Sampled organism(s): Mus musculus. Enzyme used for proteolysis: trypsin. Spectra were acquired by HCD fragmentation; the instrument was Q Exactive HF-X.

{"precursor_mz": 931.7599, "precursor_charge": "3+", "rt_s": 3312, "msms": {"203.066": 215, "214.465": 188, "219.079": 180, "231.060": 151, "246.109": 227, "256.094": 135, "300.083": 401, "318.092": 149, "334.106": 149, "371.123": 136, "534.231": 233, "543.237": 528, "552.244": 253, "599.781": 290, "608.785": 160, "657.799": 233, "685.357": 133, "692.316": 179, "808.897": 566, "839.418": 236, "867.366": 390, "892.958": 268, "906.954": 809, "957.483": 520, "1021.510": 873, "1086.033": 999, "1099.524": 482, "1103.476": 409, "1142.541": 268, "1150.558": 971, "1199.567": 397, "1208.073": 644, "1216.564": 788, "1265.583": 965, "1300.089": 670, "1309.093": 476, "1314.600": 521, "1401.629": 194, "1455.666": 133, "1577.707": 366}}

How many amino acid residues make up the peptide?
25 residues in total.

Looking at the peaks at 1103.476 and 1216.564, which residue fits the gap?
gap=113.088; residue=leucine or isoleucine (L/I); residue mass=113.084

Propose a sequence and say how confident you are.
MSDPERGQTTLPFRPVTQEEDDSAS
Estimated confidence: 0.99

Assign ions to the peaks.
203.066 = internal SD, 219.079 = b2, 231.060 = internal DD, 246.109 = y3-H2O, 300.083 = internal DDS-H2O, 318.092 = internal DDS, 334.106 = b3, 543.237 = b10-H2O 2+, 552.244 = b10 2+, 599.781 = b11-H2O 2+, 608.785 = b11 2+, 808.897 = b14 2+, 906.954 = b16 2+, 957.483 = b17 2+, 1021.510 = b18 2+, 1086.033 = b19 2+, 1103.476 = b10, 1150.558 = b20 2+, 1199.567 = b21-NH3 2+, 1208.073 = b21 2+, 1216.564 = b11, 1265.583 = b22 2+, 1300.089 = b23-H2O 2+, 1309.093 = b23 2+, 1577.707 = y14

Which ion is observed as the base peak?
m/z 1086.033 is labelled b19 2+, which refers to the first 19 residues (MSDPERGQTTLPFRPVTQE), charge 2+.